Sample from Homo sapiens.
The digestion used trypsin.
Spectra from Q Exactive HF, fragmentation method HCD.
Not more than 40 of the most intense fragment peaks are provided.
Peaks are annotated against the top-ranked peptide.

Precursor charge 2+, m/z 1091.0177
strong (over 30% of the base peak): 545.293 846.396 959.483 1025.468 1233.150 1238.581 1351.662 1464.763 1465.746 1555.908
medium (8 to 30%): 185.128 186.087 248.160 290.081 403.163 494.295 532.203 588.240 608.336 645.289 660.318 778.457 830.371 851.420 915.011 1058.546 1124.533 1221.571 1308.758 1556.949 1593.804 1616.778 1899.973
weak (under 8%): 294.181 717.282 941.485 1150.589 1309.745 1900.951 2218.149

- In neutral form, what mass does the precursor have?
  In daltons, 2180.021, from (m/z − 1.00728) × 2.

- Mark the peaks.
  * 186.087 = b2
* 290.081 = internal C[Propionamide]D
* 294.181 = y2
* 403.163 = internal C[Propionamide]DL
* 494.295 = y4
* 532.203 = internal C[Propionamide]DLE
* 588.240 = b5
* 608.336 = y5
* 717.282 = b6
* 830.371 = b7
* 851.420 = y7
* 1025.468 = y8
* 1124.533 = y9
* 1221.571 = y10-NH3
* 1238.581 = y10
* 1351.662 = y11
* 1464.763 = y12
* 1593.804 = y13

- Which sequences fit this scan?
  1) GQC[Propionamide]DLELINVC[Propionamide]NENSLFK - 0.99

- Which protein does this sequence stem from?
  Clathrin heavy chain 1 (CLTC, Q00610), residues 924 to 941.

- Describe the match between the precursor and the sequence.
  Since the calculated m/z is 1091.0194, the error works out to -1.5 ppm.